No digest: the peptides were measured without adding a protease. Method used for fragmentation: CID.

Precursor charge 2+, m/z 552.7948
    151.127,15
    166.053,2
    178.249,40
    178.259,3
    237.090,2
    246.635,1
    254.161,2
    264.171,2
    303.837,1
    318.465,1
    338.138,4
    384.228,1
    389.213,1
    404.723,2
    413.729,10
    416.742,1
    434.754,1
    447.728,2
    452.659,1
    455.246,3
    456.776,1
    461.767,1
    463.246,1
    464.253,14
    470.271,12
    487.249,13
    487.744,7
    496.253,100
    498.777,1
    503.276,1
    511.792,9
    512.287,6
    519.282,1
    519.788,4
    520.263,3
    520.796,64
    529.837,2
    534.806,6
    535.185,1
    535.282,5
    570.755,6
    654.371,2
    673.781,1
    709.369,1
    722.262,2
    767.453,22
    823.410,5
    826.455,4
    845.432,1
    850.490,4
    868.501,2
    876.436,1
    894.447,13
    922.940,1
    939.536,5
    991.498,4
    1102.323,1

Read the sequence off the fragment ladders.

The uncharged mass of the precursor at m/z 552.7948 (2+) is 1103.575 Da.

y series, C-terminal residue first, counted from water plus a proton (19.018):
y1 166.053: +147.035 = M(+15.99)
y2 237.090: +71.037 = A
y3 338.138: +101.048 = T
y? 709.369: +371.231 = unidentified residues
y? 823.410: +114.041 = N
y? 894.447: +71.037 = A
y? 991.498: +97.051 = P
Last y -> MH+ (whole peptide): 113.08 = L/I

Start at 1.007 (a proton) and follow the b series from the N-terminus:
b? 767.453: +766.446 = unidentified residues
b? 868.501: +101.048 = T
b? 939.536: +71.035 = A
Spacing between the final b ion and MH+ minus water: 147.04 = M(+15.99)

From these steps alone: LPAN{371.231}TAM[+15.9949]. L stands for leucine or isoleucine, which have the same mass.

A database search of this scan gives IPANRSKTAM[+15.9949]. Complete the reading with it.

Gap 371.231 -> RSK (371.228)
Whole peptide: calculated 1103.576 Da, measured 1103.575.

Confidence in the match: 99%
Fragment matches: 166.053 [y1]; 237.090 [y2]; 338.138 [y3]; 709.369 [y6]; 823.410 [y7]; 894.447 [y8]; 447.728 [y8²⁺]; 991.498 [y9]; 496.253 [y9²⁺]; 767.453 [b7]; 384.228 [b7²⁺]; 868.501 [b8]; 434.754 [b8²⁺]; 939.536 [b9]; 470.271 [b9²⁺]; 876.436 [y8-H2O]; 464.253 [y9-CH4SO²⁺]; 487.249 [y9-H2O²⁺]; 487.744 [y9-NH3²⁺]; 264.171 [b3-H2O]; 850.490 [b8-H2O]; 520.796 [p-CH4SO²⁺]; 654.371 [internal-PANRSK]